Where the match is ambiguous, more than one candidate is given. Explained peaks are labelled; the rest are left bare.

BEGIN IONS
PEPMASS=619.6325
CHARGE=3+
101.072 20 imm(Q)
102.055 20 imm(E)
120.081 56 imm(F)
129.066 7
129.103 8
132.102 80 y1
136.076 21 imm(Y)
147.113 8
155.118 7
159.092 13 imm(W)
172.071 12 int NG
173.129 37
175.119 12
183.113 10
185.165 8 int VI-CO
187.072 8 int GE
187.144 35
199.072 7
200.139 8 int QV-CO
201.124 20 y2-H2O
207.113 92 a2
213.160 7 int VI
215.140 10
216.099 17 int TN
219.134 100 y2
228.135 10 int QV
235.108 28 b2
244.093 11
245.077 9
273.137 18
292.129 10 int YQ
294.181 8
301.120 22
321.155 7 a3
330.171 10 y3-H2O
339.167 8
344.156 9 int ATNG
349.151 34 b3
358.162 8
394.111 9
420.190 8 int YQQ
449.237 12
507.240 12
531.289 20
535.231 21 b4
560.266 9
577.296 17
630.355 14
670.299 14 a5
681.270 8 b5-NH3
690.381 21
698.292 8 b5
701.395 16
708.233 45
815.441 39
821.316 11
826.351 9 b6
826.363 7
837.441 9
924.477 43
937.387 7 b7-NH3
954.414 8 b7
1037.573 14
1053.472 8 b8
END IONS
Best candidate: SFNWYQQVIATNGESL 60%; else SFNWYQQVIATNGESI 40%
Leucine and isoleucine cannot be told apart here.
Measured neutral mass: 1855.876 Da

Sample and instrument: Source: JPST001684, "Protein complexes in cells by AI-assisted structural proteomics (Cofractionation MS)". Sample source (organism): Bacillus subtilis subsp. subtilis str. 168. Sample details: strain: 168. Digestion: trypsin. Measurements were performed with Q Exactive as the instrument.